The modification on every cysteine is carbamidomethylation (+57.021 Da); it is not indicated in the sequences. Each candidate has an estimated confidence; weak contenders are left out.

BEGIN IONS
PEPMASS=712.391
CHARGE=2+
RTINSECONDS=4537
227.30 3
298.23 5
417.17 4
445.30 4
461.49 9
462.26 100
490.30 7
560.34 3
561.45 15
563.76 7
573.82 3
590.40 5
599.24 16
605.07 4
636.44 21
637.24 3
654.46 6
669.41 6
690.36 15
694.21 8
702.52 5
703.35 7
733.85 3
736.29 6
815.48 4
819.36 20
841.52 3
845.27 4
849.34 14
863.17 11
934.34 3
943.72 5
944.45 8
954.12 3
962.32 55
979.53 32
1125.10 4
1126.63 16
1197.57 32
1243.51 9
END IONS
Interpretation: LIAFCEEVPALR[Label:13C(6)]
Reliability: 0.99
Chemical formula: C58[13C]6H104N16O18S | Calculated mass: 1422.7637 Da | Matched intensity: 77% | Protein: Interferon-activable protein 204 (Ifi204, P0DOV2) | Observed mass: 1422.767 Da | Order not shown by the fragments: P9-L11
Peak labels: b2+ (227.30), b3+ (298.23), a4+ (417.17), y4+ (462.26), y8++ (490.30), y5+ (561.45), y9++ (563.76), y10++ (599.24), b5+ (605.07), y6+ (690.36), p-H2O++ (703.35), y7+ (819.36), b7-H2O+ (845.27), b7+ (863.17), a8+ (934.34), b8-H2O+ (944.45), b8+ (962.32), y8+ (979.53), y9+ (1126.63), y10+ (1197.57), b11+ (1243.51)

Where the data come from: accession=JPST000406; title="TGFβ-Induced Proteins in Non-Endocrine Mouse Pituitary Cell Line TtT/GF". This one is from Mus musculus. Recorded for this sample: strain: TtT/GF; material: cultured cells; silac mix: vehicle (light) and SB431542 TGFβ receptor I inhibitor (heavy); fraction: fraction 4. The peptides result from digestion with trypsin. The peptides were measured on LTQ Orbitrap. Expect fragment mass errors of up to 0.5 m/z.